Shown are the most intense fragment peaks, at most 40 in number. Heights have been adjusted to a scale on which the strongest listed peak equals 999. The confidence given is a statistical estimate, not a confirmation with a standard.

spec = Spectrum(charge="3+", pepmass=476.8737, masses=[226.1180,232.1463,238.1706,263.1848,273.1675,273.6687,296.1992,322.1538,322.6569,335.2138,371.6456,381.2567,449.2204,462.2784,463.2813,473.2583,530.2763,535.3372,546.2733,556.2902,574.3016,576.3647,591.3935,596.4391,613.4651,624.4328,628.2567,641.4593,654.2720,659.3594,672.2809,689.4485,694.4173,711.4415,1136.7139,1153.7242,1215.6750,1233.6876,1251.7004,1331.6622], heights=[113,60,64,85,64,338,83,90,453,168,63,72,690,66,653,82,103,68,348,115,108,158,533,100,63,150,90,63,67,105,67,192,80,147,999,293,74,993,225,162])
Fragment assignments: [(335.2138, "y3 +PGR[Label:13C(6)]"), (449.2204, "b4"), (546.2733, "b5 +P"), (659.3594, "b6 +L"), (672.2809, "y6-H3PO4")]
Proposed sequence: R[Label:13C(6)]GNDPLTS[Phospho]S[Phospho]PGR[Label:13C(6)] [0.45] or R[Label:13C(6)]GNDPLT[Phospho]SS[Phospho]PGR[Label:13C(6)] [0.35] or R[Label:13C(6)]GNDPLT[Phospho]S[Phospho]SPGR[Label:13C(6)] [0.05] or none of these [0.15]
Positional isomers that this scan does not fully resolve.
Precursor neutral mass: 1427.599 Da

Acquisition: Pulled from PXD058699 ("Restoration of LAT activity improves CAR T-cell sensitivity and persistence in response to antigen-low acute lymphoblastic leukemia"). The material is from Homo sapiens. Enzyme used for proteolysis: trypsin. MS/MS acquired on Q Exactive HF-X. The peak lists were processed by MaxQuant, which moves fragments of known charge to their 1+ m/z.